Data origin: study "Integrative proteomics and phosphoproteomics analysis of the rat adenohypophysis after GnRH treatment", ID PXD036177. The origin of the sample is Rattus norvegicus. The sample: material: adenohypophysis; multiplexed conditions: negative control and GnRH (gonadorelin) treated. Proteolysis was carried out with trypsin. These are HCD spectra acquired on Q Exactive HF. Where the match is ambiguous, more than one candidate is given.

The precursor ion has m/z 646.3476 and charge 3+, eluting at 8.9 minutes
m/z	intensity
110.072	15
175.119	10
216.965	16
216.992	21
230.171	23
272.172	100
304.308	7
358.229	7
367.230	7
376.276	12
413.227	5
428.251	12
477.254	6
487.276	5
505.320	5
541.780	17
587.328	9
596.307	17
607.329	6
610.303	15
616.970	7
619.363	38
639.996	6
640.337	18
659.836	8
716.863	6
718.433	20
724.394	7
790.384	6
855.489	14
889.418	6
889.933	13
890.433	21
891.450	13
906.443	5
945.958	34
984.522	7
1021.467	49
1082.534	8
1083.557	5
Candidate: (+229.16)-GAAASHTQEHVNEK(+229.16) [confident, 99%]
Modifications: a TMT 6/10/11-plex tag on the N-terminus and a TMT 6/10/11-plex tag on K14; Molecular formula: C76[13C]8H135N23[15N]2O27; Theoretical neutral mass: 1936.0168 Da; Error: +2.1 ppm; Matched intensity: 42%; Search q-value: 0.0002; Source protein: Calpastatin (Cast, P27321); Protein's organism: Rattus norvegicus; Residues the ladder does not order: G1-A2, A3-S5
Annotation:
110.072	15	immonium H
175.119	10	n/a
216.965	16	n/a
216.992	21	n/a
230.171	23	cleaved tag
272.172	100	n/a
304.308	7	n/a
358.229	7	b2
367.230	7	n/a
376.276	12	y1
413.227	5	b7^2+
428.251	12	y5^2+
477.254	6	b8^2+
487.276	5	n/a
505.320	5	y2
541.780	17	b9^2+
587.328	9	b5
596.307	17	n/a
607.329	6	y8^2+
610.303	15	b10^2+
616.970	7	n/a
619.363	38	y3
639.996	6	n/a
640.337	18	p-H2O^3+
659.836	8	b11^2+
716.863	6	b12^2+
718.433	20	y4
724.394	7	b6
790.384	6	n/a
855.489	14	y5
889.418	6	n/a
889.933	13	n/a
890.433	21	n/a
891.450	13	n/a
906.443	5	n/a
945.958	34	n/a
984.522	7	y6
1021.467	49	n/a
1082.534	8	b9
1083.557	5	n/a